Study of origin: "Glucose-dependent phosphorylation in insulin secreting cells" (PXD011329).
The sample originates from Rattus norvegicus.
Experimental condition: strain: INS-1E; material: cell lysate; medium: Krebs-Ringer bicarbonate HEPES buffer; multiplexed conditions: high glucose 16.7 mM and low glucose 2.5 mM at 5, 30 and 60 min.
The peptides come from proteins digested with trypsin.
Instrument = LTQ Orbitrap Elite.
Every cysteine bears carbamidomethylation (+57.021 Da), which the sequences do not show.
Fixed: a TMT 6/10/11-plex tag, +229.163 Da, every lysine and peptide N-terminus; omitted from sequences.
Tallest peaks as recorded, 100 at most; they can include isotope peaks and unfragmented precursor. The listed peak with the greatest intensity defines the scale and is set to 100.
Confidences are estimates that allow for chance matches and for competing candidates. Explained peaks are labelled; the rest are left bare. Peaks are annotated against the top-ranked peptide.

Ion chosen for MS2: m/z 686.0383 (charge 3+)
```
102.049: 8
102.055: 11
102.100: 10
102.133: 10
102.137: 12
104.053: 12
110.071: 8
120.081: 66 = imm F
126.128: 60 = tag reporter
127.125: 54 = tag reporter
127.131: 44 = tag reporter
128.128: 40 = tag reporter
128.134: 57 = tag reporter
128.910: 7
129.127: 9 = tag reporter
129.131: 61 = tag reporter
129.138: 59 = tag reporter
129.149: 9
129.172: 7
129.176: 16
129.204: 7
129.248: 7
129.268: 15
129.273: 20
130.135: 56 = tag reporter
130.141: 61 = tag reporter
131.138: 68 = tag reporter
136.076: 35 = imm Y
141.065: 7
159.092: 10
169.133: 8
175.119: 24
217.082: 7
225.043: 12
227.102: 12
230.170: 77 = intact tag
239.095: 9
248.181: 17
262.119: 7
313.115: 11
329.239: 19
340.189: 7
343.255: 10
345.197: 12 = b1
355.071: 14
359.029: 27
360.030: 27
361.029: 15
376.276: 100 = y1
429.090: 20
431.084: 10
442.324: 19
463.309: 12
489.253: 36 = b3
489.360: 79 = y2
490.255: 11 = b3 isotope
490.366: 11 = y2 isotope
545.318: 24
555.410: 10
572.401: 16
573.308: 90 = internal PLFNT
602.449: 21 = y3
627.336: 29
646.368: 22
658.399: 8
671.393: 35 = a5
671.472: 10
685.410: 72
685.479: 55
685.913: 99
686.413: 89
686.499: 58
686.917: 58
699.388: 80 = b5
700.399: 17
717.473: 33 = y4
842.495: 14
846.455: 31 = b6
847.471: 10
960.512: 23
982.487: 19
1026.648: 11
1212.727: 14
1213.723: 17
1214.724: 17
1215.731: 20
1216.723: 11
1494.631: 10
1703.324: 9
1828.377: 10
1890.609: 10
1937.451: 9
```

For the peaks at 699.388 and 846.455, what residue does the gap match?
The observed gap, 147.067, agrees with the residue mass of phenylalanine (F), 147.068.

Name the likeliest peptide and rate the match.
  DSGPLFNTDYDILK: secure, 99%

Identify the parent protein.
DNA polymerase delta subunit 3 (Pold3, A0A8I6G366), residues 205 to 218.

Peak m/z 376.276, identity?
m/z 376.276 is identified as y1, representing the last residue (K), charge 1+.

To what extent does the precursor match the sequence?
theoretical_mz=686.0383; error=0.0 ppm.